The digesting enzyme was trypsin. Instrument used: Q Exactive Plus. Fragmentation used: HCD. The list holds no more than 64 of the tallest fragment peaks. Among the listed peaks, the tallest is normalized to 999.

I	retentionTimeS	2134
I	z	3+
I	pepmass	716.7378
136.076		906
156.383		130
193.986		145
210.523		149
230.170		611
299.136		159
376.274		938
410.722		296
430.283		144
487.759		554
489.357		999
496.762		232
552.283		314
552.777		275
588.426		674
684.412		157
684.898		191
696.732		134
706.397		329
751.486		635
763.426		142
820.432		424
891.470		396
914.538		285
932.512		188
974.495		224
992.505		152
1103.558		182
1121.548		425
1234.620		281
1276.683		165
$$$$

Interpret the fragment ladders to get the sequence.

Precursor neutral mass is 2147.192 Da (m/z 716.7378, charge state 3+).

With water plus a proton (19.018) as the starting point, the y ladder from the C-terminus reads:
y1 376.274: +357.256 = K(+229.16)
y2 489.357: +113.083 = L/I
y3 588.426: +99.069 = V
y4 751.486: +163.060 = Y
y5 914.538: +163.052 = Y
Between the last y ion and the whole peptide (MH+): 1233.66 = an unread stretch

b series, read from the N-terminus, starting from a proton (1.007):
b2 430.283: +429.276 = a gap that fits L/I + S, or T + V, after taking off the terminal +229.16 (order open)
b4 706.397: +276.114 = a gap that fits E + F (order open)
b5 763.426: +57.029 = G
b6 820.432: +57.006 = G
b7 891.470: +71.038 = A
b8 992.505: +101.035 = T
b9 1121.548: +129.043 = E
b10 1234.620: +113.072 = L/I

These steps get as far as <gap 429.276><gap 276.114>GGATELYYVLK[TMT6plex], leaving the gaps open. Read L as L or I.

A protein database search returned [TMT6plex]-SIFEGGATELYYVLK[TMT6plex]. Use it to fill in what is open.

The gap of 429.276 is [TMT6plex]-SI, calculated 429.279.
The gap of 276.114 is FE, calculated 276.111.
The peptide's calculated mass is 2147.192 Da.

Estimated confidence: 99%
Peak annotations: [(489.357, "y2"), (376.274, "y1"), (136.076, "Y immonium"), (588.426, "y3"), (751.486, "y4"), (230.170, "tag ion"), (1121.548, "b9"), (820.432, "b6"), (891.470, "b7"), (706.397, "b4"), (914.538, "y5"), (1234.620, "b10"), (974.495, "b8-H2O"), (1103.558, "b9-H2O"), (992.505, "b8"), (430.283, "b2"), (763.426, "b5")]